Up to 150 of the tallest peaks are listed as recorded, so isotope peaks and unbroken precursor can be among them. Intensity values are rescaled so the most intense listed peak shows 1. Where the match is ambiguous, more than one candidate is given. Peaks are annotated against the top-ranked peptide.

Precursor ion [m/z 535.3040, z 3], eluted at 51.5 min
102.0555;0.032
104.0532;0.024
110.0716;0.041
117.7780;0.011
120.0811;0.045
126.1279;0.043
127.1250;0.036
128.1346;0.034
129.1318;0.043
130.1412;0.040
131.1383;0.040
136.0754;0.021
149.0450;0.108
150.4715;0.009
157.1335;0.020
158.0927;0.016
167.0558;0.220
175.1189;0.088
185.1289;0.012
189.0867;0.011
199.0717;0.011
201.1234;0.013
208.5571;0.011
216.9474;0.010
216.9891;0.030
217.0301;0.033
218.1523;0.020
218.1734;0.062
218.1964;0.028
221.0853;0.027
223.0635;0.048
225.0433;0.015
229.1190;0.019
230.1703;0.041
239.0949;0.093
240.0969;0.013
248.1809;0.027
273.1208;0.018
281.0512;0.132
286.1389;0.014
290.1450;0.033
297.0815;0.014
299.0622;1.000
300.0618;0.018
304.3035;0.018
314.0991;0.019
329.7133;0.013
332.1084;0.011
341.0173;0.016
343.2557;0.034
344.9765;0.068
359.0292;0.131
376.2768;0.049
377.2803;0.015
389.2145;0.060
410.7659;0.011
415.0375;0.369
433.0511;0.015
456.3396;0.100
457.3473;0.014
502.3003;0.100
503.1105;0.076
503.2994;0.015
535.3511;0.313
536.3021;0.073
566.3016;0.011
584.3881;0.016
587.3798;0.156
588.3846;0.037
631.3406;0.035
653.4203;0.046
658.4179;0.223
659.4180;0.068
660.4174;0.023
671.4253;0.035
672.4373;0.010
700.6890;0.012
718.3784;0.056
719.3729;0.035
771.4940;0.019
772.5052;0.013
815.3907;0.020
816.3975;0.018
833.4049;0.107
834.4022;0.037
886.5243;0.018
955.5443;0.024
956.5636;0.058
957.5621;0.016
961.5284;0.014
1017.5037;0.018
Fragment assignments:
b4+: 658.4179
b3+: 587.3798
y7+: 833.4049
y4+: 502.3003
b2+: 456.3396
y1+: 175.1189
b4+ isotope: 659.4180
y3+: 389.2145
y6+: 718.3784
reporter ion: 129.1318
reporter ion: 126.1279
intact tag: 230.1703
reporter ion: 131.1383
reporter ion: 130.1412
b3+ isotope: 588.3846
y7+ isotope: 834.4022
reporter ion: 127.1250
y5+: 631.3406
reporter ion: 128.1346
b1+: 343.2557
y2+: 290.1450
Imm-E: 102.0555
b7-H2O+: 955.5443
Imm-M: 104.0532
b4+ 2nd isotope: 660.4174
y7-H2O+: 815.3907
internal-DSE-H2O: 314.0991
b5+: 771.4940
y2-NH3+: 273.1208
y9+: 1017.5037
b6+: 886.5243
y7-H2O+ isotope: 816.3975
y1-NH3+: 158.0927
y4+ isotope: 503.2994
b2+ isotope: 457.3473
internal-DSE: 332.1084
Putative peptide: [TMT6plex]-ILMAIDSELVDR (secure, 99%)
Chemical formula: C67[13C]4H123N16[15N]O22S | Error: +3.0 ppm | Backbone bonds with an ion: 11 of 11 | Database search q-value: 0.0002 | Residues the ladder does not order: none

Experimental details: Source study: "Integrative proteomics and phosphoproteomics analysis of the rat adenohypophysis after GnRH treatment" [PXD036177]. Taxon: Rattus norvegicus. Peptides were produced with trypsin as the protease. Setup: Q Exactive HF, HCD.